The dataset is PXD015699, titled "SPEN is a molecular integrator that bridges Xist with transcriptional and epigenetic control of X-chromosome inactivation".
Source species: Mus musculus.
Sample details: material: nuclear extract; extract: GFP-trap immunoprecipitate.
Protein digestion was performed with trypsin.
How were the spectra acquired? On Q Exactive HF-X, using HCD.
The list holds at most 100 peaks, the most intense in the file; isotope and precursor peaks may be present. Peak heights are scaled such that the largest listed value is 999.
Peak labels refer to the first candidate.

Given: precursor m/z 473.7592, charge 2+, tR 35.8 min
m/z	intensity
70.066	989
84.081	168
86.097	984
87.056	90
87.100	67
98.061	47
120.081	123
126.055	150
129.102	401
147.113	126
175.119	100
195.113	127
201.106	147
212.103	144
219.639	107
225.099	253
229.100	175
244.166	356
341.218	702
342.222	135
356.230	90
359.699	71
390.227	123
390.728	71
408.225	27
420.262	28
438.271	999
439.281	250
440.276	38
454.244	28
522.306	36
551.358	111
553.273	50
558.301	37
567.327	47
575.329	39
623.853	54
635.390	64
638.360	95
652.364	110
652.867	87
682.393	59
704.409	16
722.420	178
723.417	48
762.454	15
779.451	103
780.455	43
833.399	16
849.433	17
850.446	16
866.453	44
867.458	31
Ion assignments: y1 +R 175.119; y4 +FSI 522.306; y5 +I 635.390; y6 +S 722.420; b2 +SH 225.099; y6-H2O 704.409; immonium L/I 86.097; immonium F 120.081; immonium L/I isotope 87.100
Candidate sequences:
1. SHSIFSIR - very high
PTMs: none | Elemental formula: C42H67N13O12 | Theoretical neutral mass: 945.5032 Da | Precursor error: +0.7 ppm | Intensity explained: 22% | Backbone bonds with an ion: 4 of 7 | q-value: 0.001 | Source protein: Kinesin-like protein KIF20A (Kif20a, P97329) | Taxon: Mus musculus
Likely also present: LKNPNAPMLPPPK (3+), giving y1 147.113; y2 244.166; y3 341.218; b3 356.230; y4 438.271; y5 551.358; b5 567.327; b6 638.360; y6 682.393; y7 779.451; b8 866.453